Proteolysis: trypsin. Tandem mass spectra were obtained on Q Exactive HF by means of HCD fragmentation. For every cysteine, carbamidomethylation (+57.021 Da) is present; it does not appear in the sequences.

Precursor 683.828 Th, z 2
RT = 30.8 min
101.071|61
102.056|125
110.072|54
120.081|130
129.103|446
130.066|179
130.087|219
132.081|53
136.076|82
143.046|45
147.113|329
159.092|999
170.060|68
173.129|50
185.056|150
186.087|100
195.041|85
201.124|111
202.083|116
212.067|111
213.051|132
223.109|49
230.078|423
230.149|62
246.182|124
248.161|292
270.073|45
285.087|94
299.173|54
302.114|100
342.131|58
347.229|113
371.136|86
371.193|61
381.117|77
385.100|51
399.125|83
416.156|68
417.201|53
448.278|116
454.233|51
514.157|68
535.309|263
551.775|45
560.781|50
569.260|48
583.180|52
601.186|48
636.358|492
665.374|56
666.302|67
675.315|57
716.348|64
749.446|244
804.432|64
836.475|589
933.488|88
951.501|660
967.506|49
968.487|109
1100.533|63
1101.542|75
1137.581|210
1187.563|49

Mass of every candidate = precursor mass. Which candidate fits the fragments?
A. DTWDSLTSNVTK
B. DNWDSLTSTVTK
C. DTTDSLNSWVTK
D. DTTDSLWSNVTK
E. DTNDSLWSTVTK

The answer is B, DNWDSLTSTVTK.

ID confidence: 0.99
Peaks accounted for: y(1)-H2O (129.103) | y(1)-NH3 (130.087) | y(1) (147.113) | Imm-W (159.092) | internal-SL-CO (173.129) | internal-SL (201.124) | a(2) (202.083) | b(2)-H2O (212.067) | b(2)-NH3 (213.051) | b(2) (230.078) | y(2)-H2O (230.149) | y(2) (248.161) | internal-WD (302.114) | y(3) (347.229) | b(3) (416.156) | internal-DSLT (417.201) | y(4) (448.278) | b(4)-NH3 (514.157) | y(5) (535.309) | y(10)-NH3++ (560.781) | b(5)-NH3 (601.186) | y(6) (636.358) | precursor-NH3++ (675.315) | y(7) (749.446) | y(8) (836.475) | y(9)-H2O (933.488) | y(9) (951.501) | y(10) (1137.581)